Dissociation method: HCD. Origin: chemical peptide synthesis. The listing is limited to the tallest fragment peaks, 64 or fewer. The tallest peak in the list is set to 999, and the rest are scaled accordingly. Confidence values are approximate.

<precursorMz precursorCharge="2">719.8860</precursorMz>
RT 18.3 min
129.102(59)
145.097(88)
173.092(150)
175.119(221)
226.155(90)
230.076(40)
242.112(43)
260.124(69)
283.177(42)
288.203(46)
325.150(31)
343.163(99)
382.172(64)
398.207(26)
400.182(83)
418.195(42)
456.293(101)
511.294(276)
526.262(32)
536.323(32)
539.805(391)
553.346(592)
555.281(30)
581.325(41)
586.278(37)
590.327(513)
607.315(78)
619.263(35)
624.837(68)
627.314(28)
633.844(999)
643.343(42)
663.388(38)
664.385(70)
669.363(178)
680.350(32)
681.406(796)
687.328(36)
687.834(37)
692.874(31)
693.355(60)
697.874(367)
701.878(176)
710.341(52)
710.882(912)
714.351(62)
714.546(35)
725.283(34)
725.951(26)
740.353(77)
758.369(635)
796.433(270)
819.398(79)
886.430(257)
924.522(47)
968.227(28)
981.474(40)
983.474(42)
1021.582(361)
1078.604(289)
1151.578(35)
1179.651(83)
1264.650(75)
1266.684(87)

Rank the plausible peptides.
TASTGPKDQPPALR
How sure: 0.99
Other possibilities: -

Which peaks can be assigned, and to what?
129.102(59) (?)
145.097(88) (a2)
173.092(150) (b2)
175.119(221) (y1)
226.155(90) (internal-PK)
230.076(40) (?)
242.112(43) (b3-H2O)
260.124(69) (b3)
283.177(42) (internal-GPK)
288.203(46) (y2)
325.150(31) (?)
343.163(99) (b4-H2O)
382.172(64) (?)
398.207(26) (internal-GPKD)
400.182(83) (b5-H2O)
418.195(42) (b5)
456.293(101) (y4)
511.294(276) (y9(2+))
526.262(32) (?)
536.323(32) (y5-NH3)
539.805(391) (y10(2+))
553.346(592) (y5)
555.281(30) (?)
581.325(41) (y11-H2O(2+))
586.278(37) (?)
590.327(513) (y11(2+))
607.315(78) (?)
619.263(35) (?)
624.837(68) (y12-H2O(2+))
627.314(28) (?)
633.844(999) (y12(2+))
643.343(42) (b7)
663.388(38) (?)
664.385(70) (y6-NH3)
669.363(178) (y13(2+))
680.350(32) (?)
681.406(796) (y6)
687.328(36) (?)
687.834(37) (?)
692.874(31) (?)
693.355(60) (?)
697.874(367) (?)
701.878(176) (?)
710.341(52) (?)
710.882(912) (p-H2O(2+))
714.351(62) (?)
714.546(35) (?)
725.283(34) (?)
725.951(26) (?)
740.353(77) (b8-H2O)
758.369(635) (b8)
796.433(270) (y7)
819.398(79) (?)
886.430(257) (b9)
924.522(47) (y8)
968.227(28) (?)
981.474(40) (?)
983.474(42) (b10)
1021.582(361) (y9)
1078.604(289) (y10)
1151.578(35) (b12)
1179.651(83) (y11)
1264.650(75) (b13)
1266.684(87) (y12)

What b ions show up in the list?
b2, b3, b5, b7, b8, b9, b10, b12 and b13.

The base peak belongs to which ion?
m/z 633.844 is y12(2+): the last 12 residues (STGPKDQPPALR), charge 2+.

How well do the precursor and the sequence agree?
The deviation from the calculated m/z of 719.8861 is -0.1 ppm.